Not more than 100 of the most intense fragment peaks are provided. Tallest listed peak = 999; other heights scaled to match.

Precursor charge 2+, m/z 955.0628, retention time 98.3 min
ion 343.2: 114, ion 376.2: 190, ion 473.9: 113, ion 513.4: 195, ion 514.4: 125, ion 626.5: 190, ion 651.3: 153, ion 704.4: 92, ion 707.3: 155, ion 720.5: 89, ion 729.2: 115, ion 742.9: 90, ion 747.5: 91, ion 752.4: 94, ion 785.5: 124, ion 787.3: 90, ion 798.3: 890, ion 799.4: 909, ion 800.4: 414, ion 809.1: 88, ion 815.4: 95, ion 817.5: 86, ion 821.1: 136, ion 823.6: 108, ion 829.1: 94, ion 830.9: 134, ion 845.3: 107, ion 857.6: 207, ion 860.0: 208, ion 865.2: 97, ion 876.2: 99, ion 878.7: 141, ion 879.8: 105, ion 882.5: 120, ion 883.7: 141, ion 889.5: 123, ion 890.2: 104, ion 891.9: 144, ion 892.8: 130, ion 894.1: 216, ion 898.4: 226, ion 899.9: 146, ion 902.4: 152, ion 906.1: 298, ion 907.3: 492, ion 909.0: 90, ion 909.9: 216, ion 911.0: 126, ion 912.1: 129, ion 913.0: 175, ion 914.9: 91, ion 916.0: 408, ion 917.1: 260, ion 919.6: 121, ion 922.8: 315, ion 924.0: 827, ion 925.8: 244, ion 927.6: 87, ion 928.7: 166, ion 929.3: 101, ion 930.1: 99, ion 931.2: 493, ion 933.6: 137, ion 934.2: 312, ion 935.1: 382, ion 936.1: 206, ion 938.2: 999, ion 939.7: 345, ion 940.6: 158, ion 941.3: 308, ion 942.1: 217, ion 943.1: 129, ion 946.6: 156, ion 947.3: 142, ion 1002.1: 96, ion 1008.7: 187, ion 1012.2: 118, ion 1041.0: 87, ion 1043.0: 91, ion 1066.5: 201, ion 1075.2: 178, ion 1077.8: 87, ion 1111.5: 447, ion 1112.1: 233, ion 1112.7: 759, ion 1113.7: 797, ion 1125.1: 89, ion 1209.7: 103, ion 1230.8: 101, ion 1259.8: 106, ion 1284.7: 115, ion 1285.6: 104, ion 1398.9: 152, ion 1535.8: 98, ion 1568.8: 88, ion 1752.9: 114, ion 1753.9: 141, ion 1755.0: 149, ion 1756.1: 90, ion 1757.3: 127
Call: [TMT6plex]-LK[Acetyl]IGDPSLYFQK[TMT6plex]
Probability correct: 90%
Mods: a TMT 6/10/11-plex tag on the N-terminus, acetylation on K2 and a TMT 6/10/11-plex tag on K12
Chemical formula: C85[13C]8H147N17[15N]2O23
Error: -0.8 ppm
Matched intensity: 11%
Cleavages seen: 7 of 11
Protein match: 2-5A-dependent ribonuclease (RNASEL, Q05823)
Species: Homo sapiens
Measured neutral mass: 1908.111 Da
Residues the ladder does not order: G4-D5, P6-S7, L8-Y9, F10-Q11
Ions assigned: 798.3 is b5; 1111.5 is y7; 513.4 is b2; 376.2 is y1; 626.5 is b3; 651.3 is y3; 343.2 is b1; 927.6 is y5

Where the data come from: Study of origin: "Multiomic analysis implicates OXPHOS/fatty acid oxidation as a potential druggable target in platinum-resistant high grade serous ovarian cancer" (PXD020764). Derived from Homo sapiens. Sample conditions: material: cells; health: high grade serous ovarian cancer; extract: acetyl-lysine peptide enrichment (acetylome); multiplexed conditions: cell line pairs (platinum-sensitive and resistant), carboplatin 8 h, 24 h or vehicle, plus bridge channel. Proteolytic enzyme: trypsin. Fragment spectra were generated by CID and measured on Orbitrap Fusion. Fragments were measured at unit resolution, so match them within 0.5 m/z.